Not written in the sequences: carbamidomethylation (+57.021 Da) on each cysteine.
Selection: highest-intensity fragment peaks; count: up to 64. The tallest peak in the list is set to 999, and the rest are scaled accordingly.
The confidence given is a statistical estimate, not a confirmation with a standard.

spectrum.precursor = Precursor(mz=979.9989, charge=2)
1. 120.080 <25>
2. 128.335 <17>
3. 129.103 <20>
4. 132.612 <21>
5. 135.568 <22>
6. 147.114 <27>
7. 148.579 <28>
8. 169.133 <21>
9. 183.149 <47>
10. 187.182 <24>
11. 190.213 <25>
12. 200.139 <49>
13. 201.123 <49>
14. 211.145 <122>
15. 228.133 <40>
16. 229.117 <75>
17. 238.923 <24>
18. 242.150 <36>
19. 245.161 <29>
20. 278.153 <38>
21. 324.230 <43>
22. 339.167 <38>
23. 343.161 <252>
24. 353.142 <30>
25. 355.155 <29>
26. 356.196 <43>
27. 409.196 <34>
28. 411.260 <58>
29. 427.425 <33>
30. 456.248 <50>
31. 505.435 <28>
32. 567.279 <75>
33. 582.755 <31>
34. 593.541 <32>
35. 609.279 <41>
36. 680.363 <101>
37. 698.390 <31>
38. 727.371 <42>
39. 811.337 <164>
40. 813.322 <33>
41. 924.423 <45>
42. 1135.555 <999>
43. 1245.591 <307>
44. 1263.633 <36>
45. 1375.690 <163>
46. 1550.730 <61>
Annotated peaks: 147.11 = y1 +K | 278.15 = y2 +M | 409.20 = y3 +M | 609.28 = y5 +AE | 811.34 = y7 +SD | 924.42 = y8 +I | 1375.69 = y12 | 229.12 = b2 +VE | 343.16 = b3 +N | 456.25 = b4 +L | 129.10 = y1-18 | 1245.59 = y11-17 | 567.28 = b5-17 | 680.36 = b6-17 | 201.12 = a2 | 183.15 = internal-PL-28 | 200.14 = internal-NL-28 | 211.15 = internal-PL | 228.13 = internal-NL | 242.15 = internal-LQ | 324.23 = internal-PLI | 356.20 = internal-NLQ | 411.26 = internal-PLIS
Proposed peptide: VENLQLQPLISDAEMMK, high
Formula: C84H143N21O28S2; Error: -1.0 ppm; Protein match: Uncharacterized protein LOC113494670 (LOC113494670, A0A7E5VKN0); Species: Trichoplusia ni; Residues whose order the peaks leave open: V1-E2, L6-L9, S11-D12, A13-E14

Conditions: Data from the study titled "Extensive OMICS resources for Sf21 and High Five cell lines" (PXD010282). Organisms in this study: Spodoptera frugiperda and Trichoplusia ni. Recorded for this sample: strain: High Five; material: cells; extract: tryptic peptides, high pH reversed-phase prefractionated; method: MaxQuant Andromeda peak list, HCD FTMS. The digesting enzyme was trypsin. Where isotope peaks gave a fragment's charge, it was converted to its singly charged m/z.